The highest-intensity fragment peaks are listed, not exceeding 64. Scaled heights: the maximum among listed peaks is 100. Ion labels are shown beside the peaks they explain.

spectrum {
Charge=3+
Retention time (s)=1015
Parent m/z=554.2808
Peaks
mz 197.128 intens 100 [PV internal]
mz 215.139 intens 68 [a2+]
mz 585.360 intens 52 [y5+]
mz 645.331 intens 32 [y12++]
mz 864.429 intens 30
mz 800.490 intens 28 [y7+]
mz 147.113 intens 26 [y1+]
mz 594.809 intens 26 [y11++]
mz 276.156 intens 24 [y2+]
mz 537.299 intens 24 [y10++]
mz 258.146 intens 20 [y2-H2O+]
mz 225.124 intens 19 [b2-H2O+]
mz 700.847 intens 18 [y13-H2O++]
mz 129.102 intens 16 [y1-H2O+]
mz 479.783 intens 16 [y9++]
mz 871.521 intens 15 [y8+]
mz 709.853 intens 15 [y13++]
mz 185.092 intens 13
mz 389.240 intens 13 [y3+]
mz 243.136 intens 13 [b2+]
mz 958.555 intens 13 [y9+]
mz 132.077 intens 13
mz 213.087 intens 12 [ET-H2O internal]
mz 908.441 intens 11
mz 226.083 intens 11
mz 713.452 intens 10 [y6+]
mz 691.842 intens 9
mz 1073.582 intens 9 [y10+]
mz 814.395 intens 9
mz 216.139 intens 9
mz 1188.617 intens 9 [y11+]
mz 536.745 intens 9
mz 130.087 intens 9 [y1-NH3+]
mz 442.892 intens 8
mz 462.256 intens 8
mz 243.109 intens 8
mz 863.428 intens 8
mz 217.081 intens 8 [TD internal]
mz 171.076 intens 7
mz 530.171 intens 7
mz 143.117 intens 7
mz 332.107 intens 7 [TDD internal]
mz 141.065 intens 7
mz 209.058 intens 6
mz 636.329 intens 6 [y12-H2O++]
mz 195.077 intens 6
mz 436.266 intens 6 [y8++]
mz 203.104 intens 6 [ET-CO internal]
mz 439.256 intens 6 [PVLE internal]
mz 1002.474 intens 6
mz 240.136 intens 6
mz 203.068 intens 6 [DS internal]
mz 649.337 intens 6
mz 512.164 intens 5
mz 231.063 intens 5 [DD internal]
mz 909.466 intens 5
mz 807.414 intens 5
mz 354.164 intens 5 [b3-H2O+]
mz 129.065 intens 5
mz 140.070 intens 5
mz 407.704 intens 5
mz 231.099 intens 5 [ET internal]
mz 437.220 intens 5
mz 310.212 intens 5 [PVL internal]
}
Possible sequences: {"ELETDDSASKPVLEK": "secure"}
Elemental formula: C70H117N17O29 | Bond coverage: 12 of 14 | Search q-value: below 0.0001 | Protein match: BPI fold containing family A, member 2C (BSP30C, Q0PH99) | Observed mass: 1659.821 Da

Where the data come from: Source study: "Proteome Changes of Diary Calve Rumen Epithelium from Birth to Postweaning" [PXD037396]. Sample organism: Bos taurus. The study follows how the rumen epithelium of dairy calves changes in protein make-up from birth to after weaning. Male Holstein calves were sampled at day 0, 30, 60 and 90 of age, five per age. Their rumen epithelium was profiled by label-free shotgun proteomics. Experimental condition: strain: Holstein; material: rumen epithelium. The sample was digested using trypsin. These are HCD spectra acquired on Q Exactive HF.